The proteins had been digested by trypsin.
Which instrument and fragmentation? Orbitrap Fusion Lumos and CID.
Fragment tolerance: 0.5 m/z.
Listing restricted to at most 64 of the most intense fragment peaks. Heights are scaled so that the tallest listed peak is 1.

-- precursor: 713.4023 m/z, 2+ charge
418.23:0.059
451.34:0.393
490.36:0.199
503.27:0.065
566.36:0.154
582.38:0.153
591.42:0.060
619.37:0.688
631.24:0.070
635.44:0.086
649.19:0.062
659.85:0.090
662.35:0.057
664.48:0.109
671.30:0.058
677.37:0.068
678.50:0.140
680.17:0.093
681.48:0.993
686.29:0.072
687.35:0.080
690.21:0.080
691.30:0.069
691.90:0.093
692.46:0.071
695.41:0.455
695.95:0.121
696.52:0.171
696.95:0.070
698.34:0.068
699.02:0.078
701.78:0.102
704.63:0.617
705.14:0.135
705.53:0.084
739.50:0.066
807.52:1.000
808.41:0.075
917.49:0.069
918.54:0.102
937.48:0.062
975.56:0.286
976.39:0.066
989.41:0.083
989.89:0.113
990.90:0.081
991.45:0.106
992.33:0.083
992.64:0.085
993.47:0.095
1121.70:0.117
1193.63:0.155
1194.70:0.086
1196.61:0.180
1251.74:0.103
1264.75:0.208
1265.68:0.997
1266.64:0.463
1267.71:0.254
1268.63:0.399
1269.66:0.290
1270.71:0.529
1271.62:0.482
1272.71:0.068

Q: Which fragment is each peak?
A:
y1	451.34
y2	582.38
y4	807.52
b2	490.36
b3	619.37
b6	975.56
y3-H2O	692.46
y5-H2O	918.54
b4-H2O	698.34
a3	591.42
prec-H2O++	704.63
y4 iso1	808.41
b6 iso1	976.39

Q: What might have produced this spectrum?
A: [+304.2071]-GQEPQMK[+304.2071] (strong, 85%)

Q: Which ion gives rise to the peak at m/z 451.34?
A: m/z 451.34 is due to y1, that is, the last residue (K), charge 1+.